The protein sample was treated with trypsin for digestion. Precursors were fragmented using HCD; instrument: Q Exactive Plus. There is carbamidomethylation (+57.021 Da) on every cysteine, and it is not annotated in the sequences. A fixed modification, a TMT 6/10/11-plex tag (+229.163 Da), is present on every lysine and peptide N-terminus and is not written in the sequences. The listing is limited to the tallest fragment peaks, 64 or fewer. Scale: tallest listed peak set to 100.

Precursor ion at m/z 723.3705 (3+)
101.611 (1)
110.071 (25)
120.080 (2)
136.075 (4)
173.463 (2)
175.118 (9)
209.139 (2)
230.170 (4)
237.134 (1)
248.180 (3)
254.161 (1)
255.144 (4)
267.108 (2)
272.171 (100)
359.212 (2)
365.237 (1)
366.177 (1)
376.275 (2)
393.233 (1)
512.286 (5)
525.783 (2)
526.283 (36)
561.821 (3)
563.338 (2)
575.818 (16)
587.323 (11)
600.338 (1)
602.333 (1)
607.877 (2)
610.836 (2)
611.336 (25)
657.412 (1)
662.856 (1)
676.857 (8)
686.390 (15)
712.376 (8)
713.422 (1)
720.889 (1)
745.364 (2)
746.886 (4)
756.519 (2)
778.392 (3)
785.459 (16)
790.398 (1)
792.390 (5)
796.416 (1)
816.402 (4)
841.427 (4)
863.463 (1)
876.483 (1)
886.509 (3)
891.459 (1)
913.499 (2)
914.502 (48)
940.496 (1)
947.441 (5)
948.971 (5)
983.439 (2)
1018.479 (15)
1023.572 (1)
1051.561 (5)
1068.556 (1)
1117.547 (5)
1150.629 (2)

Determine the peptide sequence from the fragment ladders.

The precursor at m/z 723.3705 with charge 3+ has a neutral mass of 2167.090 Da.

In the y series, reading runs from the C-terminus and begins at water plus a proton (19.018):
y1 175.118: +156.100 = R
y2 272.171: +97.053 = P
y ion 745.364: +473.193 = an unresolved gap
y ion 816.402: +71.038 = A
y ion 947.441: +131.039 = M
y ion 1018.479: +71.038 = A
y ion 1117.547: +99.068 = V
What is left from the last y ion to MH+: 1050.55 = an unresolved gap

Stepping through the b ions from the N-terminus, beginning from a proton (1.007):
b1 359.212: +358.205 = E with the terminal +229.16
b3 587.323: +228.111 = a gap that may be D + L/I, or E + V, or M + P (this step gives no order)
b4 686.390: +99.067 = V
b5 785.459: +99.069 = V
b6 914.502: +129.043 = E
b7 1051.561: +137.059 = H
b8 1150.629: +99.068 = V

Reading, N- to C-terminus: E{228.111}VVEHVAMA{473.193}PR (unresolved stretches are given as masses).

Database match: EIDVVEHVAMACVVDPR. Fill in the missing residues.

228.111 = ID (calculated 228.111)
473.193 = C[+57.0215]VVD (calculated 473.194)
Total: 2167.097 Da calculated, 2167.090 Da from the precursor.

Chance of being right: 0.99
Matched peaks: y2+ 272.171 | b6+ 914.502 | b7++ 526.283 | b9++ 611.336 | Imm-H 110.071 | b8++ 575.818 | b5+ 785.459 | y9+ 1018.479 | b4+ 686.390 | b3+ 587.323 | y1+ 175.118 | b10++ 676.857 | b11++ 712.376 | y8+ 947.441 | b15++ 948.971 | y10+ 1117.547 | b12++ 792.390 | b7+ 1051.561 | y2-NH3+ 255.144 | y7+ 816.402 | cleaved tag 230.170 | a6+ 886.509 | y6+ 745.364 | internal EH 267.108 | b1+ 359.212 | b8+ 1150.629 | internal HV-CO 209.139 | b9-H2O++ 602.333 | y2-H2O+ 254.161 | internal HV 237.134 | b14++ 891.459 | a7+ 1023.572 | internal VEH 366.177